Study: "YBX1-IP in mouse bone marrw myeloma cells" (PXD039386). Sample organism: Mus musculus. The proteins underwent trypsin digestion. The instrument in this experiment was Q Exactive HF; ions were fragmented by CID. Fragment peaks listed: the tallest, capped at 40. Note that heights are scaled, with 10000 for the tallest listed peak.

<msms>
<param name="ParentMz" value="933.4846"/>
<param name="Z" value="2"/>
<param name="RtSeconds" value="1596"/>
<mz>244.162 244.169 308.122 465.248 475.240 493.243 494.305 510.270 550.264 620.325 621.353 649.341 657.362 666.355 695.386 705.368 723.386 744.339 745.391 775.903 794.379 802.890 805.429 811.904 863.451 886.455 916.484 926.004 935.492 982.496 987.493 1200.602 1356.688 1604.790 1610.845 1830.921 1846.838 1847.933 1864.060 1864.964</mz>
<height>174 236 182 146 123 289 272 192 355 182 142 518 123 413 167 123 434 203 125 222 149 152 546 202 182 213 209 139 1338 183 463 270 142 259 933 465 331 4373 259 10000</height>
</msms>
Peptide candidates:
#1 QQGPVGVNVTYGGDHIPK (0.99)
Molecular formula: C82H128N24O26
Calculated monoisotopic mass: 1864.9432 Da
Mass error: +6.2 ppm
Matched intensity: 20%
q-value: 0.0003
Source protein: Filamin-A (Flna, Q8BTM8)
Neutral mass: 1864.955 Da
Specificity: one end was not made by the enzyme
Fragment ions: 244.162 y_2; 494.305 y_4; 723.386 y_7; 886.455 y_8; 987.493 y_9; 1356.688 y_13; 805.429 y_16 2+; 510.270 b_5; 666.355 b_7; 1200.602 b_12; 811.904 b_16 2+; 705.368 y_7-H2O; 493.243 b_5-NH3; 550.264 b_6-NH3; 649.341 b_7-NH3; 1604.790 b_16-H2O; 802.890 b_16-H2O 2+